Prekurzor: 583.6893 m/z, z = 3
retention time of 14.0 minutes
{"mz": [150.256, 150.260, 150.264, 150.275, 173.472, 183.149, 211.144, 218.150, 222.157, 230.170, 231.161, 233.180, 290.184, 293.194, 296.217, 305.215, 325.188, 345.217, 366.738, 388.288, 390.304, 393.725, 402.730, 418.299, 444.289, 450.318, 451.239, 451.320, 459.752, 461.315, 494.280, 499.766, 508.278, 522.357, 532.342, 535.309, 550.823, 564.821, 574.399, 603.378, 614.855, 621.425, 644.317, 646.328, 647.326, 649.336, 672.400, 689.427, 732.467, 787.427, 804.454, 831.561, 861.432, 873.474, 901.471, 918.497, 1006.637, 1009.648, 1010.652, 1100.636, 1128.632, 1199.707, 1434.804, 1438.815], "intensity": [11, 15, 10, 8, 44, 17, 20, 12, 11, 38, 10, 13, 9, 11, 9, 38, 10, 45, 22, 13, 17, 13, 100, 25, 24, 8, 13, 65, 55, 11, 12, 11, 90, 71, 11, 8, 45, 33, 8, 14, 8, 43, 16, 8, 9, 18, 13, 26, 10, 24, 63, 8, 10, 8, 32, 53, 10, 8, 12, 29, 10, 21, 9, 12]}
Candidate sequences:
#1 (+304.21)-RLDDNPLVAK(+304.21)	high
Formula: C63[13C]14H133N21[15N]2O22
Share of listed intensity explained: 62%
Order not shown by the fragments: none
Peaks accounted for: PL-28 internal = 183.149 | PL internal = 211.144 | b1^2 = 231.161 | tag ion = 305.215 | NPL internal = 325.188 | b3^2 = 345.217 | b4-18^2 = 393.725 | b4^2 = 402.730 | b5-17^2 = 451.239 | y1 = 451.320 | b5^2 = 459.752 | b1 = 461.315 | b6-17^2 = 499.766 | b6^2 = 508.278 | y2 = 522.357 | b7^2 = 564.821 | b2 = 574.399 | y3 = 621.425 | b3-17 = 672.400 | b3 = 689.427 | b4-17 = 787.427 | b4 = 804.454 | y5 = 831.561 | b5-17 = 901.471 | b5 = 918.497 | a7 = 1100.636 | b7 = 1128.632

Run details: The sample material stems from Saccharomyces cerevisiae. The digestion used trypsin. Fragmentation = HCD.